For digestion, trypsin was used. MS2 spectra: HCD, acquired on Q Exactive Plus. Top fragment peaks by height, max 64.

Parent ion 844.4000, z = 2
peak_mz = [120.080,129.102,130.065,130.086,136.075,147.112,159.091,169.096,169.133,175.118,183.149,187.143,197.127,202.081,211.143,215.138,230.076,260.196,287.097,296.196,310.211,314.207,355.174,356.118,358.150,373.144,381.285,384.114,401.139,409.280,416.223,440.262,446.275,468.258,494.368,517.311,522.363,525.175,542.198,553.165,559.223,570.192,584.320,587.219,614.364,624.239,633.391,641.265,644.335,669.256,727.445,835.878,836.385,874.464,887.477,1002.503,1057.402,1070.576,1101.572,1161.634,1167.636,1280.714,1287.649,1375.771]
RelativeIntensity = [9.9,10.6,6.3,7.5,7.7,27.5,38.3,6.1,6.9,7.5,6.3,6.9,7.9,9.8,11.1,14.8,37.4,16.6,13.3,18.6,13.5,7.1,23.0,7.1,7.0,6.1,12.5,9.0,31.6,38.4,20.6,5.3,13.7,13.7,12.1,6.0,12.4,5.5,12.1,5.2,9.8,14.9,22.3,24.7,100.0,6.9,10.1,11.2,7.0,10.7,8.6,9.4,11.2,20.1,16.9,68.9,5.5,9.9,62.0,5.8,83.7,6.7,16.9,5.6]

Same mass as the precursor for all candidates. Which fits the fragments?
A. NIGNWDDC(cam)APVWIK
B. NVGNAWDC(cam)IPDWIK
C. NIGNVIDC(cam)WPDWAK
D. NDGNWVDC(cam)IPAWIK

NDGNWVDC(cam)IPAWIK, choice D.

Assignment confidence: 99%
Assignments:
129.10 → y1-H2O
130.09 → y1-NH3
147.11 → y1
159.09 → immonium W
169.10 → int PA
202.08 → a2
230.08 → b2
260.20 → y2
287.10 → b3
355.17 → int PAW
358.15 → int GNW
373.14 → a4
384.11 → b4-NH3
401.14 → b4
446.28 → y3
468.26 → int IPAW
517.31 → y4
559.22 → a5
570.19 → b5-NH3
587.22 → b5
614.36 → y5
644.34 → y10(2+)
669.26 → b6-NH3
727.45 → y6
835.88 → precursor-NH3(2+)
836.39 → precursor-NH3(2+) 13C
887.48 → y7
1002.50 → y8
1057.40 → b9-NH3
1101.57 → y9
1287.65 → y10
Further peaks fit a co-eluting peptide: LPVVLPPVPPAVSEFK, charge 2, m/z 845.00; its peaks: b2 211.14, b3 310.21, b4 409.28, b5 522.36, y8 874.46, y11 1167.64, y12 1280.71